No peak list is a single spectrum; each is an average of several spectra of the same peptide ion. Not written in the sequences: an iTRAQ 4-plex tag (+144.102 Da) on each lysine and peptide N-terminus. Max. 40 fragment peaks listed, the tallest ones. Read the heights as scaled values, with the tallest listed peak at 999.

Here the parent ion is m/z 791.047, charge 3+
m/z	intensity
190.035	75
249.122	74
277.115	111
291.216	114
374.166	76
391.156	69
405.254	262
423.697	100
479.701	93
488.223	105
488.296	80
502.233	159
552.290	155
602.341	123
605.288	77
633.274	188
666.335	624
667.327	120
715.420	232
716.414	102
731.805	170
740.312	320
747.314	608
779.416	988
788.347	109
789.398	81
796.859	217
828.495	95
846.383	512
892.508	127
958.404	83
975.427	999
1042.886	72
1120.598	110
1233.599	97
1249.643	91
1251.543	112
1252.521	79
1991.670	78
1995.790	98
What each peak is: 249.12 [int EF-CO] | 277.12 [int EF] | 291.22 [y1] | 391.16 [int FEN] | 405.25 [y2] | 488.30 [y3-CH4SO] | 502.23 [b3] | 552.29 [y3] | 602.34 [y4-CH4SO] | 605.29 [a4] | 633.27 [b4] | 666.34 [y4] | 667.33 [y4 M+1] | 715.42 [y5-CH4SO] | 716.41 [y5-CH4SO M+1] | 747.31 [b5] | 779.42 [y5] | 828.50 [y6-CH4SO] | 846.38 [b6] | 892.51 [y6] | 958.40 [b7-NH3] | 975.43 [b7] | 1120.60 [y8] | 1249.64 [y9] | 1251.54 [b9]
Candidate peptides:
1. ENNMNVEFENNILNM[+15.9949]NK | high, 99%
PTMs: oxidation on M15
Formula: C93[13C]6H159N27[15N]2O34S2
Explained intensity: 78%
Residues the ladder does not order: E1-N3

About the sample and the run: Sample species: Plasmodium falciparum. Fragmentation mode: HCD.